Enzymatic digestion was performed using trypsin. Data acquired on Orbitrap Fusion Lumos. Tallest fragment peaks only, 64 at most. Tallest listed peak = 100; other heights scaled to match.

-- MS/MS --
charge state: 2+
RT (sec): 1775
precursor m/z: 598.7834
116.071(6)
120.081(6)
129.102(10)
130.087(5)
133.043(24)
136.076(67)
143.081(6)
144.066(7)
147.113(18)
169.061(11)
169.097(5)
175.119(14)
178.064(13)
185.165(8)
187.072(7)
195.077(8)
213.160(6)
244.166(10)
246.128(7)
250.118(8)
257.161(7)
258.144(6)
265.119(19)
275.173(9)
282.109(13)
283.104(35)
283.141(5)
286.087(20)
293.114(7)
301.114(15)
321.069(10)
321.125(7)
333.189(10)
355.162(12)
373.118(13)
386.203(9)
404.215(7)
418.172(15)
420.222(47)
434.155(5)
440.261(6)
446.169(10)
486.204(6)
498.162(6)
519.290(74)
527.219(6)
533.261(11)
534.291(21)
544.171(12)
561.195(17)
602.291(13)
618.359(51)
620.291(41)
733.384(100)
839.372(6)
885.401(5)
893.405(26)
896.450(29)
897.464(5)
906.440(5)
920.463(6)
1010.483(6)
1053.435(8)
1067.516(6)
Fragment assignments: y1 (175.119) | y3 (333.189) | y4 (420.222) | y5 (519.290) | y6 (618.359) | y7 (733.384) | y8 (896.450) | y10 (1067.516) | b2 (187.072) | b3 (301.114) | b2-H2O (169.061) | b3-H2O (283.104) | b4-H2O (446.169) | b5-H2O (561.195) | imm(Y) (136.076)
ID: EGNYDVVSGTR (secure)
Formula: C49H77N15O20 | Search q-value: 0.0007 | Neutral mass: 1195.552 Da | Order not fixed by the main ion series: G9-T10